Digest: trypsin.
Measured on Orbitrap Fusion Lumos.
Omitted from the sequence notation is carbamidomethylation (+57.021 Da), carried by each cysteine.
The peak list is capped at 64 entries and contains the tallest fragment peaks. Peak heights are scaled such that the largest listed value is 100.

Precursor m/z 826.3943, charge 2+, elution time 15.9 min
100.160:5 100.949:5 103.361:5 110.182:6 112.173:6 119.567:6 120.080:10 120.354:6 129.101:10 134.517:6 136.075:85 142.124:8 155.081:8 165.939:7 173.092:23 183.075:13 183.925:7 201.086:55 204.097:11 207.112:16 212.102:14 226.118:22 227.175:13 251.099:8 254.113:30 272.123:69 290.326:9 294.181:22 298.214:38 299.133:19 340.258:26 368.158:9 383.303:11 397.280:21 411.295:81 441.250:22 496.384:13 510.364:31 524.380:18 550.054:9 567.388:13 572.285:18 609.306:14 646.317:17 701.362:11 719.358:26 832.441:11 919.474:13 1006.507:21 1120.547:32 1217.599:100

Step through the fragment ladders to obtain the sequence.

The 2+ precursor at m/z 826.3943 corresponds to a neutral mass of 1650.774 Da.

Beginning at water plus a proton (19.018), read the y ions from the C-terminus:
y2 294.181: +275.163 = a mass that would fit F + K
y3 441.250: +147.069 = F
y4 572.285: +131.035 = M
y5 719.358: +147.073 = F
y6 832.441: +113.083 = L/I
y7 919.474: +87.033 = S
y8 1006.507: +87.033 = S
y9 1120.547: +114.040 = N
y10 1217.599: +97.052 = P
From the end of the y ladder to the whole peptide (MH+): 434.18 = a gap, not read here

The b series is read from the N-terminus and starts from a proton (1.007):
b2 201.086: +200.079 = a mass that would fit A + E
b3 272.123: +71.037 = A

b 272.123 plus y 1217.599 differs from the neutral mass plus two protons by 163.07 = Y

Sequence with mass gaps: {200.079}AYPNSSLFMF{275.163}. L = Leu or Ile.

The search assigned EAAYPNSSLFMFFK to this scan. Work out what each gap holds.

200.079: EA, 200.080 by calculation
275.163: FK, 275.163 by calculation
Peptide mass: 1650.775 Da (calculated).

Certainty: firm
Peak annotations: 120.080 -> Imm-F, 129.101 -> y1-H2O, 136.075 -> Imm-Y, 173.092 -> a2, 183.075 -> b2-H2O, 201.086 -> b2, 212.102 -> int. PN, 254.113 -> b3-H2O, 272.123 -> b3, 294.181 -> y2, 299.133 -> int. PNS, 441.250 -> y3, 572.285 -> y4, 609.306 -> y10²⁺, 646.317 -> int. PNSSLF, 719.358 -> y5, 832.441 -> y6, 919.474 -> y7, 1006.507 -> y8, 1120.547 -> y9, 1217.599 -> y10